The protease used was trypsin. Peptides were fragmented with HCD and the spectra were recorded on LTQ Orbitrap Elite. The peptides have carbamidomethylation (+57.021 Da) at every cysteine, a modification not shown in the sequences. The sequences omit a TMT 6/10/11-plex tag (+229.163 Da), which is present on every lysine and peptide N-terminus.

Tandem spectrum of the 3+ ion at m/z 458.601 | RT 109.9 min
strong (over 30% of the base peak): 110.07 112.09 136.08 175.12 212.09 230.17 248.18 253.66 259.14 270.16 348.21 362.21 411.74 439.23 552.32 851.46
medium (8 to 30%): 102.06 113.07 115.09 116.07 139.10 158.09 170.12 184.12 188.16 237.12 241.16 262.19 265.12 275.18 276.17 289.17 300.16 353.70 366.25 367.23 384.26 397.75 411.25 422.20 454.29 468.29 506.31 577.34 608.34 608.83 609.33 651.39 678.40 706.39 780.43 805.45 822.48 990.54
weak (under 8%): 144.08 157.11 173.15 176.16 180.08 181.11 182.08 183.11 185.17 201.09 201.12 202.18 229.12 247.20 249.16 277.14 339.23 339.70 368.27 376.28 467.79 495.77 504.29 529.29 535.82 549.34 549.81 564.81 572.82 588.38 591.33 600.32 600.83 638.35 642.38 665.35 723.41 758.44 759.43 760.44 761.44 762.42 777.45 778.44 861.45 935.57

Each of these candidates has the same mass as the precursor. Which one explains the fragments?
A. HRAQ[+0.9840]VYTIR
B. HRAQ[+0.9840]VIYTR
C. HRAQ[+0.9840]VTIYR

B, which is HRAQ[+0.9840]VIYTR. Count the b and y ions that match: 12 for A, 17 for B and 12 for C.

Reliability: fairly confident, 95%
Ion assignments: y1 at 175.12, y2 at 276.17, y3 at 439.23, y4 at 552.32, y5 at 651.39, y6 at 780.43, y7 at 851.46, y8^2 at 504.29, b1 at 367.23, b1^2 at 184.12, b4 at 723.41, b4^2 at 362.21, b5 at 822.48, b5^2 at 411.74, b6 at 935.57, b6^2 at 468.29, b7^2 at 549.81, y1-18 at 157.11, y1-17 at 158.09, y2-17 at 259.14, y3-17 at 422.20, y6-18 at 762.42, y8-17 at 990.54, y8-17^2 at 495.77, b2-17 at 506.31, b2-17^2 at 253.66, b3-17 at 577.34, b3-17^2 at 289.17, b4-17 at 706.39, b4-17^2 at 353.70, b5-17 at 805.45, b8-18^2 at 591.33, a1 at 339.23, internal-AQ[+0.9840] at 201.09, internal-Q[+0.9840]V-28 at 201.12, internal-Q[+0.9840]V at 229.12, internal-YT-28 at 237.12, internal-YT at 265.12, internal-AQ[+0.9840]V at 300.16, H immonium at 110.07, R-17 immonium at 112.09, Y immonium at 136.08, cleaved tag at 230.17